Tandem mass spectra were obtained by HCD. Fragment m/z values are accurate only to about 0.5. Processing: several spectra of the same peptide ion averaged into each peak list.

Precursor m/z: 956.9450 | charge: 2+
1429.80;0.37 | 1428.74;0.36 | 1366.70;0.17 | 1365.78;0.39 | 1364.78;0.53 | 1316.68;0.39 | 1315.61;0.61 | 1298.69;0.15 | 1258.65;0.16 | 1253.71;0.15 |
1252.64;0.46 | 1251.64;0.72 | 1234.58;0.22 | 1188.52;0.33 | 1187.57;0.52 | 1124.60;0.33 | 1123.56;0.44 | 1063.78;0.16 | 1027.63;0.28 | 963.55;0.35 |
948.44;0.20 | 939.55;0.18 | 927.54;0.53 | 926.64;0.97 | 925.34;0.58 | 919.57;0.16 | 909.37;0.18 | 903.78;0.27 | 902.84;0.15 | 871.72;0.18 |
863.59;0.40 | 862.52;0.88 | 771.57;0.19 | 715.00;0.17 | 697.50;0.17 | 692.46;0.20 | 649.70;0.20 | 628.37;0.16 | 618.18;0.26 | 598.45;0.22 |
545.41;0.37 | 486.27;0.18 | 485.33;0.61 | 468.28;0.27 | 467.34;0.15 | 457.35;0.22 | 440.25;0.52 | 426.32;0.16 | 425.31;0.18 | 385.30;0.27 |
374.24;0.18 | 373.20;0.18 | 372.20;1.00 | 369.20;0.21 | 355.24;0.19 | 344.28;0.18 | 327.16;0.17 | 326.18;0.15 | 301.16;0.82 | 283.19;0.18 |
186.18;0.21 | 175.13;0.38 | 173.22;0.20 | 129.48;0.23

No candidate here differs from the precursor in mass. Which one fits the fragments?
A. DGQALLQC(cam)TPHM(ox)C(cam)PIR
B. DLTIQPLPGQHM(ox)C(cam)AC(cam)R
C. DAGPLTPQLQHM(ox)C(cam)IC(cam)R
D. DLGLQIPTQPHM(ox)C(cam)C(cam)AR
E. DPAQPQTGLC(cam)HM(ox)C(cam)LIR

The peptide is DGQALLQC(cam)TPHM(ox)C(cam)PIR (A). Ion types: b and y; matched: 16 for A, 2 for B, 2 for C, 2 for D and 1 for E.

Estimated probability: 0.99
Fragment matches: 173.22 (b2), 175.13 (y1), 283.19 (b3-H2O), 301.16 (b3), 344.28 (a4), 355.24 (b4-NH3), 372.20 (b4), 373.20 (b4 iso1), 385.30 (y3), 457.35 (a5), 467.34 (b5-H2O), 468.28 (b5-NH3), 485.33 (b5), 486.27 (b5 iso1), 545.41 (y4), 598.45 (b6), 692.46 (y5), 715.00 (y11^2), 771.57 (y12^2), 926.64 (y7), 927.54 (y7 iso1), 1027.63 (y8), 1187.57 (y9), 1188.52 (y9 iso1), 1298.69 (y10-NH3), 1315.61 (y10), 1316.68 (y10 iso1), 1428.74 (y11), 1429.80 (y11 iso1)